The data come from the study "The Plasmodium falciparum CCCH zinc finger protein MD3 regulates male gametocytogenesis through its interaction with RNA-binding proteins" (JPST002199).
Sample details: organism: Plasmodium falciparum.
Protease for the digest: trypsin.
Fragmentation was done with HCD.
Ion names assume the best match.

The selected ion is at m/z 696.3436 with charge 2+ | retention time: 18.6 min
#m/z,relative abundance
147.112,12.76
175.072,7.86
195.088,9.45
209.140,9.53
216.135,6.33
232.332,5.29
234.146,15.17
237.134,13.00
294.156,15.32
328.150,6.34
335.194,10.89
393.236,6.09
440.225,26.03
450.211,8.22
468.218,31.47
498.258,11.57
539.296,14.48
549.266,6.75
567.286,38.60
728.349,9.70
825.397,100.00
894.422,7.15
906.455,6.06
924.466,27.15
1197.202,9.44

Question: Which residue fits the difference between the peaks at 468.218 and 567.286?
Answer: The separation is 99.068, consistent with valine (V) at residue mass 99.068.

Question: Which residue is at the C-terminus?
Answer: Lysine, i.e. K.

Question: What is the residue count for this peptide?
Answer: 13 residues in total.

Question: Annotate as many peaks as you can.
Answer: 147.112: y1 +K | 234.146: y2 +S | 335.194: y3 +T | 498.258: y4 +Y | 728.349: y6 +TE | 825.397: y7 +P | 924.466: y8 +V | 175.072: b2 +SS | 468.218: b5 +VGH | 567.286: b6 +V | 894.422: b9 +PTE | 216.135: y2-H2O | 906.455: y8-H2O | 450.211: b5-H2O | 440.225: a5 | 539.296: a6 | 195.088: internal GH | 209.140: internal HV-CO | 237.134: internal HV | 294.156: internal VGH | 328.150: internal PTE

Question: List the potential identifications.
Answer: SSVGHVPTEYTSK
How sure: confident, 99%

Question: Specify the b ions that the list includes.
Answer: b2, b5, b6 and b9.